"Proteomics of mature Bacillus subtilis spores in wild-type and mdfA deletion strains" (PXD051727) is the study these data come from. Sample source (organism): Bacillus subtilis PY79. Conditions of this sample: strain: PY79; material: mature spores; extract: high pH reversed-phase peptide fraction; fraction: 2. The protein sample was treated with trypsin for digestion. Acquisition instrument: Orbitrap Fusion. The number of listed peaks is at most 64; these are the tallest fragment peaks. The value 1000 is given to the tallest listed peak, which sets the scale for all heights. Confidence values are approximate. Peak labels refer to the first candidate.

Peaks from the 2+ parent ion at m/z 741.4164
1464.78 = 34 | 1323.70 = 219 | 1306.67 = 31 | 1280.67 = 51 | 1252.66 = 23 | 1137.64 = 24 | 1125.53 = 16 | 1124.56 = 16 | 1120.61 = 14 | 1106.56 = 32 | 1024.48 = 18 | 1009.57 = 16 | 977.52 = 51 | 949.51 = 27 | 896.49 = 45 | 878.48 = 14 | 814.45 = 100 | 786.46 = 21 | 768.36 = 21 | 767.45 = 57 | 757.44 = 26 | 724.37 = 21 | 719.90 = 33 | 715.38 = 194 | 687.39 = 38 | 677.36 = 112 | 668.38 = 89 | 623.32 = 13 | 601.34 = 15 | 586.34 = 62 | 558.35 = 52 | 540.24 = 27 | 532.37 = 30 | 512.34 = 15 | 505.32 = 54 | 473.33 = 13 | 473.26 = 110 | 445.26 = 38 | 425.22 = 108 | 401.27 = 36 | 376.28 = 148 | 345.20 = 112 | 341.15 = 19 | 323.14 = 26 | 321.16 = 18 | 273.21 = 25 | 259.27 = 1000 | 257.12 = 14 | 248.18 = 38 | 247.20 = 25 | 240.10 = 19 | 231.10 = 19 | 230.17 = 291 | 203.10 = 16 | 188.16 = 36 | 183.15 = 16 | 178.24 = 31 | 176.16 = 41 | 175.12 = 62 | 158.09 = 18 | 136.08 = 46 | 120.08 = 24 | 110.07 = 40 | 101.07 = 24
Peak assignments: 376.28 y1, 505.32 y2, 668.38 y3, 767.45 y4, 896.49 y5, 1009.57 y6, 1137.64 y7, 345.20 b1, 473.26 b2, 586.34 b3, 715.38 b4, 814.45 b5, 977.52 b6, 1106.56 b7, 878.48 y5-H2O, 1120.61 y7-NH3, 445.26 a2, 558.35 a3, 687.39 a4, 786.46 a5, 101.07 immonium Q, 136.08 immonium Y, 230.17 cleaved tag
Rank 1: [TMT6plex]-DQIEVYEK[TMT6plex] (prob. 0.99)
Precursor error: +0.2 ppm
Explained intensity: 41%
Protein's organism: Bacillus subtilis
Measured neutral mass: 1480.818 Da